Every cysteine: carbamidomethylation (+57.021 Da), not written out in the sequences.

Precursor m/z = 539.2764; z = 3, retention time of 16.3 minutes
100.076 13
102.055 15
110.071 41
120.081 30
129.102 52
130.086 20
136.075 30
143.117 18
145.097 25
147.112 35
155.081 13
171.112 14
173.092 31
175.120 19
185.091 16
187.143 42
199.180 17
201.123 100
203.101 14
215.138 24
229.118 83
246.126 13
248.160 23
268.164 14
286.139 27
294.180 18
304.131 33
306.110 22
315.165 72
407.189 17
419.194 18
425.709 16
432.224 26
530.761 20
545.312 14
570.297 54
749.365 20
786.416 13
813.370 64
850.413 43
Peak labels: 102.06 imm(E) | 110.07 imm(H) | 129.10 y1-H2O | 130.09 y1-NH3 | 145.10 a2 | 147.11 y1 | 155.08 b2-H2O | 173.09 b2 | 248.16 y2 | 268.16 b3-H2O | 407.19 y7(2+) | 813.37 y7
Candidates, best first:
* ATITTTTLPSHDETK (high, 90%)
Mods: none | Molecular formula: C68H114N18O27 | Share of listed intensity explained: 30% | Measured neutral mass: 1614.807 Da | Order not fixed by the main ion series: A1-T2, I3-L8, P9-E13

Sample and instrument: Source organism: Arabidopsis thaliana. Conditions of this sample: material: anthers; time: flower stage 12-15; genotype: QQS overexpression (35S:QQS-Flag); extract: anti-FLAG immunoprecipitation. Protein cleavage by trypsin. Which instrument and fragmentation? LTQ and HCD.